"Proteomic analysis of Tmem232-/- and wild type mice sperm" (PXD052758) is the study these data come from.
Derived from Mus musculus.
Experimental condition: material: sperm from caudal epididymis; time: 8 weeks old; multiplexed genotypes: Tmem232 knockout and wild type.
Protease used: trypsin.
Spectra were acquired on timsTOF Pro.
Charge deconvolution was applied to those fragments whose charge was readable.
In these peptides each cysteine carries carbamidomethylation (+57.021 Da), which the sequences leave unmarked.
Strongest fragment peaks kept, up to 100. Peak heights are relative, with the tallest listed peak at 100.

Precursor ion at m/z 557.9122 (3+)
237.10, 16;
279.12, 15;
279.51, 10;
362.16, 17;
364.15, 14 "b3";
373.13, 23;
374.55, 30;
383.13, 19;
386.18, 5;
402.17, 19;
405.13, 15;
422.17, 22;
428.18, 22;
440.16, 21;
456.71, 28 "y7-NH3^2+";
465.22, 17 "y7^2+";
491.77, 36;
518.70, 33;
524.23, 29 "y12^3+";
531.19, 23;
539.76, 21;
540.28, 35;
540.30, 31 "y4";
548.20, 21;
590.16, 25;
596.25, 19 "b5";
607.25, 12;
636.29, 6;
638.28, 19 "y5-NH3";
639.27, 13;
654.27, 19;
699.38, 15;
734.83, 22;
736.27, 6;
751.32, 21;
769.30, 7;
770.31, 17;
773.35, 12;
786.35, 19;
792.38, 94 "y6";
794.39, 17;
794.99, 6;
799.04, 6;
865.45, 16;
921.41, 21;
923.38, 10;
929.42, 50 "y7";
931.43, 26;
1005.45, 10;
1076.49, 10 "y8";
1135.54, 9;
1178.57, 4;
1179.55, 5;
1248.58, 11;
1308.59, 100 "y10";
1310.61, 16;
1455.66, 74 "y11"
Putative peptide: TDFMTFHHDHEVR
Confidence in the match: very high, 98%
PTMs: none
Molecular formula: C73H102N22O22S
Monoisotopic mass: 1670.7260 Da
Precursor error: -6.7 ppm
Share of listed intensity explained: 39%
Cleavages seen: 7 of 12
Organism: Mus musculus